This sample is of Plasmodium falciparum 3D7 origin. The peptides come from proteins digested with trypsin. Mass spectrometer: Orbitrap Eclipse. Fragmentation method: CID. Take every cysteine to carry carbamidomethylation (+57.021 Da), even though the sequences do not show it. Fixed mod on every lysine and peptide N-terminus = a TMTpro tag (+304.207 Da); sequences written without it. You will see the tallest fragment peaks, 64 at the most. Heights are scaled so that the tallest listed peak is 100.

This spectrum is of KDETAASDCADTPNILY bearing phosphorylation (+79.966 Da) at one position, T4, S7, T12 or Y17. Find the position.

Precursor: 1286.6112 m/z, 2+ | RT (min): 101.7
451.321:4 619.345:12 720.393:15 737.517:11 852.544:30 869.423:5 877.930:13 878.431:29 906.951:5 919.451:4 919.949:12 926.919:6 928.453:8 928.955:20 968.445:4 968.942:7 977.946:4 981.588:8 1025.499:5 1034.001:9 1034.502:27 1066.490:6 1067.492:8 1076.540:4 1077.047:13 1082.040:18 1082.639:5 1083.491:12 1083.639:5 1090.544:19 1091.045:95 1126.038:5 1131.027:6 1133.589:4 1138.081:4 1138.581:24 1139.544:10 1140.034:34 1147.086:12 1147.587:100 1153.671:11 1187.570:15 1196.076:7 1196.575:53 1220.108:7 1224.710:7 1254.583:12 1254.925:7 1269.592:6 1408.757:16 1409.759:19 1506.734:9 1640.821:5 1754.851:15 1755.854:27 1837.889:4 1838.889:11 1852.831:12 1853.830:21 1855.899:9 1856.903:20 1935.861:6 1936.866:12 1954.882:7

b4 at 1082.639, b5 at 1153.671 and b6 at 1224.710 can be matched with the modification on S7, but not with it on T4. S7 fits y6 at 720.393, b8 at 1506.734 and b11 at 1852.831; the alternative, T12, fails to. y5 at 619.345, y6 at 720.393 and b11 at 1852.831 will fit S7 but will not fit Y17. S7 is the site: KDETAAS[Phospho]DCADTPNILY.

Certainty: secure
Annotation:
m/z 619.35: y5
m/z 720.39: y6
m/z 737.52: b1
m/z 852.54: b2
m/z 877.93: b11-98^2
m/z 926.92: b11^2
m/z 928.45: b12-98^2
m/z 968.45: b12-18^2
m/z 968.94: b12-18^2 iso1
m/z 981.59: b3
m/z 1034.00: b14-98^2
m/z 1066.49: y9
m/z 1067.49: y9 iso1
m/z 1082.64: b4
m/z 1083.64: b4 iso1
m/z 1090.54: b15-98^2
m/z 1131.03: b15-17^2
m/z 1147.09: b16-98^2
m/z 1153.67: b5
m/z 1187.57: b16-17^2
m/z 1196.08: b16^2
m/z 1224.71: b6
m/z 1408.76: b8-98
m/z 1409.76: b8-98 iso1
m/z 1506.73: b8
m/z 1754.85: b11-98
m/z 1755.85: b11-98 iso1
m/z 1852.83: b11
m/z 1853.83: b11 iso1
m/z 1855.90: b12-98
m/z 1856.90: b12-98 iso1
m/z 1935.86: b12-18
m/z 1936.87: b12-17